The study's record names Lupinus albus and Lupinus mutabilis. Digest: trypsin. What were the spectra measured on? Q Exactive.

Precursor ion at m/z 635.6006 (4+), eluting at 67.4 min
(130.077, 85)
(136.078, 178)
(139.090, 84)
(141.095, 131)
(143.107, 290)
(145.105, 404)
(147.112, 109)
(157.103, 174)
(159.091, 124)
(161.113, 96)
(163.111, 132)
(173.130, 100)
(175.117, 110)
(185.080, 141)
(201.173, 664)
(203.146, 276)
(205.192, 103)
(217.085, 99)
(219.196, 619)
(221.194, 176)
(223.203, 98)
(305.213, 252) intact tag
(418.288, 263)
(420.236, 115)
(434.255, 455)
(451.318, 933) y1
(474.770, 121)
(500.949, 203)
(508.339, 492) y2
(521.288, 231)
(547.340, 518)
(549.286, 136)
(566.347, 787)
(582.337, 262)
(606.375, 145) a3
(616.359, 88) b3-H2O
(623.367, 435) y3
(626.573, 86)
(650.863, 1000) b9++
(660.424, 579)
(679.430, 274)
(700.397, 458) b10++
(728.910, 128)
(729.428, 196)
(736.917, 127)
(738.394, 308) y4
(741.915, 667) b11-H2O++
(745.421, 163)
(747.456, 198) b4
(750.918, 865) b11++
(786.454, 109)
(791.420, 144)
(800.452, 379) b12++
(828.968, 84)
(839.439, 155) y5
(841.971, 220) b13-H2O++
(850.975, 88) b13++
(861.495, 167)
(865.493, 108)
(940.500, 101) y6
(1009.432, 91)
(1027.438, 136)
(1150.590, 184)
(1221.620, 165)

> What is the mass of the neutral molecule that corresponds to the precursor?
2538.373 Da [(m/z − 1.00728) × 4].

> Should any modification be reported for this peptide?
Yes, this peptide has an iTRAQ 8-plex tag on the N-terminus, deamidation on N16 and an iTRAQ 8-plex tag on K18.

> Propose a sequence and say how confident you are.
[+304.2054]-ISEIRPGQDVTVTTDN[+0.9840]GK[+304.2054]
Conf.: 98%

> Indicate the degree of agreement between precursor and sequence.
Calc. m/z 635.6010, error -0.7 ppm.

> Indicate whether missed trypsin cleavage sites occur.
No site was missed.

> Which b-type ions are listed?
b4, b9, b10, b11, b12 and b13.